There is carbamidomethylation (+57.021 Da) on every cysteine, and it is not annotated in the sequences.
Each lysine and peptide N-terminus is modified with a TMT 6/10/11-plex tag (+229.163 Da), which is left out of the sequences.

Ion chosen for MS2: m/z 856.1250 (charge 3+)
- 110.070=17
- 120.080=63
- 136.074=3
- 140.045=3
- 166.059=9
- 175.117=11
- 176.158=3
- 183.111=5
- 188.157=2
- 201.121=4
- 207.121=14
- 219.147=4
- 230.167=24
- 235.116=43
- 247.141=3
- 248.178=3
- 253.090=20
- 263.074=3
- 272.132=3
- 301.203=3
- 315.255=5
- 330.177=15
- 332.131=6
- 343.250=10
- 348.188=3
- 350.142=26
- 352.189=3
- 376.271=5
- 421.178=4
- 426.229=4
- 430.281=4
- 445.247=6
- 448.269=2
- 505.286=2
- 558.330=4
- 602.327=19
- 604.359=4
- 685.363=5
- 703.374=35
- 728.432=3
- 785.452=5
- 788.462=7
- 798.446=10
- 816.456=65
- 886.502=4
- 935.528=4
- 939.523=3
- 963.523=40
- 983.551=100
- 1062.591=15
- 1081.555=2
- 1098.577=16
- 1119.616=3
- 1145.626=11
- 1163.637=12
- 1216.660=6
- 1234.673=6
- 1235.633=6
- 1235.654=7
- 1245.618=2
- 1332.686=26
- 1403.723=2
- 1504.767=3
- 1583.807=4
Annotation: 175.12 y1 +R; 445.25 y4 +GVN; 558.33 y5 +I; 728.43 y7 +GI; 785.45 y8 +G; 886.50 y9 +T; 983.55 y10 +P; 1098.58 y11 +D; 1235.63 y12 +H; 1332.69 y13 +P; 1403.72 y14 +A; 1504.77 y15 +T; 343.25 b1 +I; 430.28 b2 +S; 602.33 b4 +GD; 703.37 b5 +T; 816.46 b6 +I; 963.52 b7 +F; 1062.59 b8 +V; 1163.64 b9 +T; 1234.67 b10 +A; 1583.81 b13 +PHD; 272.13 y2-NH3; 1081.56 y11-NH3; 685.36 b5-H2O; 798.45 b6-H2O; 1145.63 b9-H2O; 1216.66 b10-H2O; 315.26 a1; 788.46 a6; 935.53 a7; 183.11 internal VT-H2O; 201.12 internal VT; 207.12 internal PH-CO; 219.15 internal FV-CO; 235.12 internal PH; 247.14 internal FV; 253.09 internal HD; 330.18 internal FVT-H2O; 348.19 internal FVT; 350.14 internal PHD; 421.18 internal APHD; 426.23 internal PTGGI; 110.07 imm(H); 120.08 imm(F); 230.17 cleaved tag
Putative IDs:
  ISGDTIFVTAPHDPTGGIIGVNR	0.99
Monoisotopic mass: 2565.3754 Da; Precursor mass error: -8.7 ppm; Backbone bonds with an ion: 18 of 22; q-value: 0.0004; Source protein: Clathrin heavy chain (NEMVEDRAFT_v1g163153, A7RVC0); Protein positions: 298-320; Species: Nematostella vectensis

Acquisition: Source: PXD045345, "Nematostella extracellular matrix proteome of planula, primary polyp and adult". The sample analysed here came from Nematostella vectensis. Sample details: material: decellularized mesoglea (extracellular matrix). Digest: trypsin. These spectra were measured on Q Exactive.